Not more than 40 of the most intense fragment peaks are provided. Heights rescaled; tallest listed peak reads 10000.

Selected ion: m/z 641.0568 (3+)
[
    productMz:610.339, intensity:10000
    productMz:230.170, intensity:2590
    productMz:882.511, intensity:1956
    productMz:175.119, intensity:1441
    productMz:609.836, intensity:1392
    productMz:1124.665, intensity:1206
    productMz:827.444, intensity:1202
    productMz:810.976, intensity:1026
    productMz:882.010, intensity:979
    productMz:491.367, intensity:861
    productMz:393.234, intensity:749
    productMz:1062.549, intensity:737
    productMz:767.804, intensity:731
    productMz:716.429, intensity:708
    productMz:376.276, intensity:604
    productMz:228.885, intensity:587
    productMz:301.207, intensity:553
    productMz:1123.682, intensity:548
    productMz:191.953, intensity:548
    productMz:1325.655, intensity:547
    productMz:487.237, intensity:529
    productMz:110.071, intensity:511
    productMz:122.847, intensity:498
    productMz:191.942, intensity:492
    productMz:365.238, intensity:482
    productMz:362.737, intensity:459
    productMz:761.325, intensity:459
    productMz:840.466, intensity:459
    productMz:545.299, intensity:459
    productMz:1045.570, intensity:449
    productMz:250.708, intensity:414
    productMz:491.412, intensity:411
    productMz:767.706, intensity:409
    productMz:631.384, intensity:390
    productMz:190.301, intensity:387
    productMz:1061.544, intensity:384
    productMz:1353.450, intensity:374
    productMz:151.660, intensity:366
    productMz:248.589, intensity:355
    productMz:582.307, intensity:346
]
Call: [+229.1629]-APIGRPSPLSPWGK[+229.1629]
Estimated probability: 0.90
Could also be: none found
Mods: a TMT 6/10/11-plex tag on the N-terminus and a TMT 6/10/11-plex tag on K14
Molecular formula: C84[13C]8H147N21[15N]2O21
Theoretical neutral mass: 1920.1351 Da
Mass error: +7.0 ppm
Intensity explained: 16%
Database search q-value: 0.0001
Observed mass: 1920.149 Da
Peak labels: tag ion 230.170, b1 301.207, b5++ 362.737, y1 376.276, y4 716.429, y13++ 810.976

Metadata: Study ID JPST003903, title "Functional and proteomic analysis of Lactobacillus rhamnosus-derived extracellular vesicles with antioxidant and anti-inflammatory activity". Sample source (organism): Lacticaseibacillus rhamnosus. Sample details: strain: BS-Pro-8 (KCTC 15876BP); material: bacterial vesicles (extracellular vesicles and cell-derived vesicles, pooled); method: TMT 6-plex, nano-LC C18, Orbitrap Exploris 480; tmt channels: extracellular vesicles and cell-derived vesicles. The proteins underwent trypsin digestion. Fragmentation technique: HCD.